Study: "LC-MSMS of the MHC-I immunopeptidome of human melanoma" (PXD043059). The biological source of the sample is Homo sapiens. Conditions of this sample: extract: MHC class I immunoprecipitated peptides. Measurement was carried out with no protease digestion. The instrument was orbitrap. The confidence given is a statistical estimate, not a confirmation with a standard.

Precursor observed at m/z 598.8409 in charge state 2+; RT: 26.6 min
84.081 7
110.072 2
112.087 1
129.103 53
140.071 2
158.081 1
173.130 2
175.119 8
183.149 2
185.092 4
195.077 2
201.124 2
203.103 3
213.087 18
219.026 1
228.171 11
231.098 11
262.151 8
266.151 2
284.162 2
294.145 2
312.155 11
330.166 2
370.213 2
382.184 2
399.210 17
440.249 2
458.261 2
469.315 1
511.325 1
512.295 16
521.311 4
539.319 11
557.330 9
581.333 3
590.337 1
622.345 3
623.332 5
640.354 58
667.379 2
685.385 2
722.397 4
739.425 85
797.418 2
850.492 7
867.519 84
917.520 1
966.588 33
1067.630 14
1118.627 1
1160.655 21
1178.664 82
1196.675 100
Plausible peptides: {"ETVKVQIHSR": 0.99}
Formula: C51H89N17O16 | Calculated monoisotopic mass: 1195.6673 Da | Mass error: -0.1 ppm | Share of listed intensity explained: 74% | Cleavages seen: 9 of 9 | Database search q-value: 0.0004 | Measured neutral mass: 1195.667 Da
Identified fragments:
immonium K-NH3	84.081
immonium H	110.072
immonium R-NH3	112.087
TV-CO internal	173.130
y1	175.119
TV internal	201.124
a2	203.103
b2-H2O	213.087
VK internal	228.171
b2	231.098
y2	262.151
b3-H2O	312.155
b3	330.166
y6²⁺	370.213
y3-NH3	382.184
y3	399.210
b4-H2O	440.249
b4	458.261
KVQI internal	469.315
y4	512.295
b5-H2O	539.319
b5	557.330
y5-H2O	622.345
y5-NH3	623.332
y5	640.354
b6-H2O	667.379
b6	685.385
y6-NH3	722.397
y6	739.425
y7-NH3	850.492
y7	867.519
b8-H2O	917.520
y8	966.588
y9	1067.630
precursor	1196.675